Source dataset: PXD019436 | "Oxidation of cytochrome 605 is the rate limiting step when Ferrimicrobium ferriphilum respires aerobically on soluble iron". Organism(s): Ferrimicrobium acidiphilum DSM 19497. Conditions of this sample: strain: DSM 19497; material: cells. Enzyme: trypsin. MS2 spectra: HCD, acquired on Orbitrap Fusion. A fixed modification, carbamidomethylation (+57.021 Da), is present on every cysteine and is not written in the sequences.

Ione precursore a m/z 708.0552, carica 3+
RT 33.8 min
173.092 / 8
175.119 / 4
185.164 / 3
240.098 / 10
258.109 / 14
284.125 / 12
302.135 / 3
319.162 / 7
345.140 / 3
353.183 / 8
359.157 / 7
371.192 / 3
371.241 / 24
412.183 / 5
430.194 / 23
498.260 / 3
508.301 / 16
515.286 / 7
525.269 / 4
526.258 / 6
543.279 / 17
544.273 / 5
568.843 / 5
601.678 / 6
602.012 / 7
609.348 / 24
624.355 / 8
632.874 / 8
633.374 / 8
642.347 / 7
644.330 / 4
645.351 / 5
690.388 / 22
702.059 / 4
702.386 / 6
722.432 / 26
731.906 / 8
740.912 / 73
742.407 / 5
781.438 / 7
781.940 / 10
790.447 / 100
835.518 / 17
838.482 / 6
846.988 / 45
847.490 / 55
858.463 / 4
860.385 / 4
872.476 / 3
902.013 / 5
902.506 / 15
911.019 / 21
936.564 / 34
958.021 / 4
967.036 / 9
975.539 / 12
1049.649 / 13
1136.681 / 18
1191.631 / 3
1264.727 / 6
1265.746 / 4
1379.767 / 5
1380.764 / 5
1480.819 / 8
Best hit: ATEQIVTDQSLTLLTHPVR (confidence 0.99)
PTMs: none; Calculated mass: 2121.1430 Da; Mass error: +0.4 ppm; Intensity explained: 90%; Cleavages seen: 16 of 18; Order not shown by the fragments: A1-T2, P17-V18
What each peak is:
173.092 → b2
175.119 → y1
240.098 → int(EQ-H2O)
258.109 → int(EQ)
284.125 → b3-H2O
302.135 → b3
345.140 → int(TDQ)
353.183 → int(EQI-H2O)
359.157 → int(TEQ)
371.192 → int(EQI)
371.241 → y3
412.183 → b4-H2O
430.194 → b4
508.301 → y4
515.286 → a5
525.269 → b5-H2O
543.279 → b5
568.843 → y10^2
609.348 → y5
624.355 → y11-NH3^2
632.874 → y11^2
633.374 → y11^2+i
642.347 → b6
690.388 → y12^2
702.059 → prec-H2O^3
702.386 → prec-NH3^3
722.432 → y6
731.906 → y13-H2O^2
740.912 → y13^2
781.438 → y14-H2O^2
781.940 → y14-H2O^2+i
790.447 → y14^2
835.518 → y7
838.482 → y15-NH3^2
846.988 → y15^2
847.490 → y15^2+i
902.013 → y16-H2O^2
902.506 → y16-NH3^2
911.019 → y16^2
936.564 → y8
975.539 → y17^2
1049.649 → y9
1136.681 → y10
1379.767 → y12
1380.764 → y12+i
1480.819 → y13